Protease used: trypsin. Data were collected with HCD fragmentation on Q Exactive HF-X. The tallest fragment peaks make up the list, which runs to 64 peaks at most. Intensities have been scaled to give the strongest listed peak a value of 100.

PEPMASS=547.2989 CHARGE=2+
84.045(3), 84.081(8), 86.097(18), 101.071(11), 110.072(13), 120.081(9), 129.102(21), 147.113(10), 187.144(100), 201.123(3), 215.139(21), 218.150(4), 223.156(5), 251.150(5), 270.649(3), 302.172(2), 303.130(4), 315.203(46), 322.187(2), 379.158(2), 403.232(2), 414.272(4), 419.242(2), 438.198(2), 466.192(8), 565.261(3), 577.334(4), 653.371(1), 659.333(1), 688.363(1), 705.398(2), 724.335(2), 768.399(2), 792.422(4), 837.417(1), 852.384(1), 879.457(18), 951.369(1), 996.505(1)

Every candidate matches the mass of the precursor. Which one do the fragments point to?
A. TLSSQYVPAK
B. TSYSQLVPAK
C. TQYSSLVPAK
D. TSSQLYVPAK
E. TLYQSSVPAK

Best fit: A

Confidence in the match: high
Annotated peaks: Imm-Q-17 at 84.05, Imm-K-17 at 84.08, Imm-L/I at 86.10, Imm-Q at 101.07, y1-18 at 129.10, y1 at 147.11, a2 at 187.14, y2-17 at 201.12, b2 at 215.14, y2 at 218.15, b3 at 302.17, int SSQ at 303.13, y3 at 315.20, int SQY at 379.16, y4 at 414.27, int SSQY at 466.19, y5 at 577.33, y6-17 at 688.36, y6 at 705.40, y7 at 792.42, y8 at 879.46